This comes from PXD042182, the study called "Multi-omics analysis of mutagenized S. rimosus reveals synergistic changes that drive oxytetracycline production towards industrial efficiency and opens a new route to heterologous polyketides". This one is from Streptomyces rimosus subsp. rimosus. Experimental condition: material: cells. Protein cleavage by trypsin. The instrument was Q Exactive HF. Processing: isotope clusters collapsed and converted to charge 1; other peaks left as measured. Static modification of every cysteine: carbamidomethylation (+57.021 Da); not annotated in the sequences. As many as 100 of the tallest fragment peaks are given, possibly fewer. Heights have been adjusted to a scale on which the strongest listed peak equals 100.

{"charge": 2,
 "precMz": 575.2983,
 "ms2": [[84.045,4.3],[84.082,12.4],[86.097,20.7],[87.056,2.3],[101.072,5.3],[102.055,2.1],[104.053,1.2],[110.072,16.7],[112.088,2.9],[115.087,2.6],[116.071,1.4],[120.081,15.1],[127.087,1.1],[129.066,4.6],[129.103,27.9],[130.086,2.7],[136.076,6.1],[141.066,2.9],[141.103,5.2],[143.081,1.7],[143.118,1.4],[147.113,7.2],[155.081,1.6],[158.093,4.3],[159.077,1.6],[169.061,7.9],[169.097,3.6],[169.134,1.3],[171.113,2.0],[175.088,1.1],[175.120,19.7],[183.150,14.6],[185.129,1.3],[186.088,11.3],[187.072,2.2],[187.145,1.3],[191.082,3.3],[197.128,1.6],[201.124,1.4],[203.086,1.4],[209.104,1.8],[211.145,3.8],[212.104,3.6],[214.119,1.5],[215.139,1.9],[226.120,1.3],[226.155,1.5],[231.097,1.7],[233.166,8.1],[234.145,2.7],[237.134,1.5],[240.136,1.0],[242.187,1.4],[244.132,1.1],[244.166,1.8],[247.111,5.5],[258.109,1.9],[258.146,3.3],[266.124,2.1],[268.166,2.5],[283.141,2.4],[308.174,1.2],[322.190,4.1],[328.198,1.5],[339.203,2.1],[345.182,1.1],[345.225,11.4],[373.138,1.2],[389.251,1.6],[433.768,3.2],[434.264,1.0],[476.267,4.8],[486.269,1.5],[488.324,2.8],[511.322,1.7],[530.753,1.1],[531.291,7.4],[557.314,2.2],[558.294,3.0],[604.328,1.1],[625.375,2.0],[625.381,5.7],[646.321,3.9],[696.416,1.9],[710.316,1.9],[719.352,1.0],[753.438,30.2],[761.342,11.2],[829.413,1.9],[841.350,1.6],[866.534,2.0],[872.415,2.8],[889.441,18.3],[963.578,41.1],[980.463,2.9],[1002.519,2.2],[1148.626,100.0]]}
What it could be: {"FLKDDADGLR": "very high, 99%"}
Error: -0.5 ppm | Bonds covered: 7 of 9
Peak annotations: 84.082: Imm-K-NH3; 86.097: Imm-L/I; 112.088: Imm-R-NH3; 120.081: Imm-F; 158.093: y1-NH3; 175.120: y1; 233.166: a2; 328.198: y3-NH3; 345.225: y3; 389.251: b3; 486.269: b4-H2O; 531.291: y5; 646.321: y6; 761.342: y7; 872.415: y8-NH3; 889.441: y8; 1002.519: y9